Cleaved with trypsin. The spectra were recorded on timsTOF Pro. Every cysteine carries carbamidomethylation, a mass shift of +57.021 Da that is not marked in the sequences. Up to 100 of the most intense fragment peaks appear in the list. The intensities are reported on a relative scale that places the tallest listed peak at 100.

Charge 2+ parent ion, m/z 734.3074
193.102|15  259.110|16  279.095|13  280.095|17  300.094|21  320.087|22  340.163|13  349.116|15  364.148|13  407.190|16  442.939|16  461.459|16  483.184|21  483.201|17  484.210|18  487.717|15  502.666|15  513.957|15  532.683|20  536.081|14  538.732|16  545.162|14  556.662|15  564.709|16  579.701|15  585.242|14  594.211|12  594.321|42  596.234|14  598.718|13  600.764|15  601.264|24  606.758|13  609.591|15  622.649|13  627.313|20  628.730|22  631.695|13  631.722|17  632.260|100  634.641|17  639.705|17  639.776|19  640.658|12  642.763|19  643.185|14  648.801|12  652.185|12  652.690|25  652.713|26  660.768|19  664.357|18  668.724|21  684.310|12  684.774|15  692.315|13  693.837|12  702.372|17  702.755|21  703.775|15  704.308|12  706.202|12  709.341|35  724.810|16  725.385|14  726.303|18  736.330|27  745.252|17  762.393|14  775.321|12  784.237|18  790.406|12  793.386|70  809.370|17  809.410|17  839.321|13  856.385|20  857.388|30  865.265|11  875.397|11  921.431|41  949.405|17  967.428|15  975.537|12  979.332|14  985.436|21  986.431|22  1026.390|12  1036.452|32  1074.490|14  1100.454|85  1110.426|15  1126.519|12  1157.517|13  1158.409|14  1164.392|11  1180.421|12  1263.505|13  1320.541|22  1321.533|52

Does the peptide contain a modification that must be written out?
Yes, record oxidation on M6.

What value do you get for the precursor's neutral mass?
The m/z less the proton mass (1.00728), all multiplied by 2, is 1466.600 Da.

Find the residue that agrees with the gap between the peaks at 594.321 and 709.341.
With a residue mass of 115.027, aspartate (D) matches the gap of 115.020.

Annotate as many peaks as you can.
340.163 a3
483.184 b4
484.210 y8-H2O^2
594.211 b5-H2O
594.321 y5
632.260 y10^2
660.768 y11^2
692.315 y6-NH3
709.341 y6
856.385 y7
921.431 y8-CH4SO
967.428 y8-H2O
985.436 y8
986.431 y8 isotope
1036.452 y9-CH4SO
1100.454 y9
1263.505 y10
1320.541 y11

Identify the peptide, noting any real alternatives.
FGYDEM(ox)DNGYLK
Posterior probability: 99%

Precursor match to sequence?
A theoretical m/z of 734.3085 puts the error at -1.5 ppm.

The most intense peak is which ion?
That peak, m/z 632.260, is y10^2: the last 10 residues (YDEMDNGYLK), charge 2+.